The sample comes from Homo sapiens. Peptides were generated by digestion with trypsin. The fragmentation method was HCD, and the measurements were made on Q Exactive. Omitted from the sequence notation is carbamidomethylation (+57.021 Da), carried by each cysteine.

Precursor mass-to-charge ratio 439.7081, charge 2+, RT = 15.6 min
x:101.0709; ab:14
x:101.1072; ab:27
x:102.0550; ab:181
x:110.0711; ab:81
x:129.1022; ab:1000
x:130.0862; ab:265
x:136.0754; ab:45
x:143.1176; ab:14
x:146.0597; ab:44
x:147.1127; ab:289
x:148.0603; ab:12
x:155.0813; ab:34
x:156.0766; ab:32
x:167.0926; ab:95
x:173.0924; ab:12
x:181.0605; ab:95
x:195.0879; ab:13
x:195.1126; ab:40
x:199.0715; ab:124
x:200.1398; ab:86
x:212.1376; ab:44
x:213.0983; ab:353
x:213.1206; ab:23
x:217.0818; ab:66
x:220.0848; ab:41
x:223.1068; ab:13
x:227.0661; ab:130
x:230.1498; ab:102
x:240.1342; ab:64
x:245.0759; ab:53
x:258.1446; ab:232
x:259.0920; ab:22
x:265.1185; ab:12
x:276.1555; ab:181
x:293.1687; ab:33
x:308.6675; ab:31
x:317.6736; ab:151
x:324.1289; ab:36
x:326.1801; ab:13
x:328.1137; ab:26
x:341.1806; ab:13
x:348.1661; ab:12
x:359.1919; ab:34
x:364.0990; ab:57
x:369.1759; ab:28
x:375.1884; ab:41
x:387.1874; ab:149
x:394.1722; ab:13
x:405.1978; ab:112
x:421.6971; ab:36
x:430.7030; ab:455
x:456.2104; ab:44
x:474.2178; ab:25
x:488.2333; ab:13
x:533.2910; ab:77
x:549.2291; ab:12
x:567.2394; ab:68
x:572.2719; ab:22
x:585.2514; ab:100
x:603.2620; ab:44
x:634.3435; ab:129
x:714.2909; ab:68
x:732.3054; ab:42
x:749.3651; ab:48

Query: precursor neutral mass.
That works out to 877.402 Da: (m/z − 1.00728) × 2.

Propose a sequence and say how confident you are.
EDTKEEK [99%]

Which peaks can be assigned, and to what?
101.1072 → imm(K)
102.0550 → a1
129.1022 → y1-H2O
130.0862 → y1-NH3
147.1127 → y1
212.1376 → TK-H2O internal
217.0818 → a2
227.0661 → b2-H2O
230.1498 → TK internal
245.0759 → b2
258.1446 → y2-H2O
259.0920 → EE internal
276.1555 → y2
308.6675 → y5-H2O^2
317.6736 → y5^2
328.1137 → b3-H2O
341.1806 → TKE-H2O internal
359.1919 → TKE internal
375.1884 → y6^2
387.1874 → y3-H2O
405.1978 → y3
430.7030 → precursor-H2O^2
456.2104 → b4-H2O
474.2178 → b4
488.2333 → TKEE internal
533.2910 → y4
585.2514 → b5-H2O
603.2620 → b5
634.3435 → y5
714.2909 → b6-H2O
732.3054 → b6
749.3651 → y6

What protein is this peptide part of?
Serpin B3 (SERPINB3, P29508), residues 193 to 199.

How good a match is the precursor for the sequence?
Since the calculated m/z is 439.7087, the error works out to -1.4 ppm.